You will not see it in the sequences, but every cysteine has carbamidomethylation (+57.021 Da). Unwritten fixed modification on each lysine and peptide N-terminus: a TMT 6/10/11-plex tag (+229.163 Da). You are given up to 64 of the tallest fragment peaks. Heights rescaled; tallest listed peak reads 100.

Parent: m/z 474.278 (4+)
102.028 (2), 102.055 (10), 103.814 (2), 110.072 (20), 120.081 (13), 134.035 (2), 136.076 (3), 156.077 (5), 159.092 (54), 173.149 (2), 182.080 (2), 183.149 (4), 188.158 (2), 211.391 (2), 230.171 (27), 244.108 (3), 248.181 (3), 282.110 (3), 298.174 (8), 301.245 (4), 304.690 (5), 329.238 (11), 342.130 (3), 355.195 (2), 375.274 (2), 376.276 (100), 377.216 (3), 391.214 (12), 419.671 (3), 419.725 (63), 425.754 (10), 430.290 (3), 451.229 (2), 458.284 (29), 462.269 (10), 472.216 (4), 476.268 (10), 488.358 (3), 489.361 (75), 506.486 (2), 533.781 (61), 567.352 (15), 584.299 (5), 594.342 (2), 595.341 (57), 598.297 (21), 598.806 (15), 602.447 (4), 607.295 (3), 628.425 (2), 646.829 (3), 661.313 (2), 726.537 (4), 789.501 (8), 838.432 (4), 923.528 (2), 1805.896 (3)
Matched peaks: 376.28 [y1] | 489.36 [y2] | 602.45 [y3] | 329.24 [b1] | 458.28 [b2] | 595.34 [b3] | 298.17 [b3^2] | 391.21 [b4^2] | 419.73 [b5^2] | 476.27 [b6^2] | 533.78 [b7^2] | 598.30 [b8^2] | 646.83 [b9^2] | 301.25 [a1] | 430.29 [a2] | 567.35 [a3] | 244.11 [WG internal] | 342.13 [DEP internal] | 472.22 [WGLD internal] | 102.06 [Imm-E] | 110.07 [Imm-H] | 159.09 [Imm-W] | 230.17 [intact tag]
Plausible peptides:
* VEHWGLDEPLLK (prob. 99%)
Formula: C83[13C]8H142N18[15N]2O23
Monoisotopic mass: 1893.0766 Da
Share of listed intensity explained: 81%
Cleavages seen: 11 of 11
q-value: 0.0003

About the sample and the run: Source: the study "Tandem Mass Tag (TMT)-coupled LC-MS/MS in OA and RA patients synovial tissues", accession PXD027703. The sample material stems from Homo sapiens. Experimental condition: run type: fraction series; material: synovial tissue; mixed groups: rheumatoid arthritis pools and osteoarthritis pools; extract: high pH reversed-phase peptide fraction. Digestion: trypsin. Measured on Q Exactive (HCD).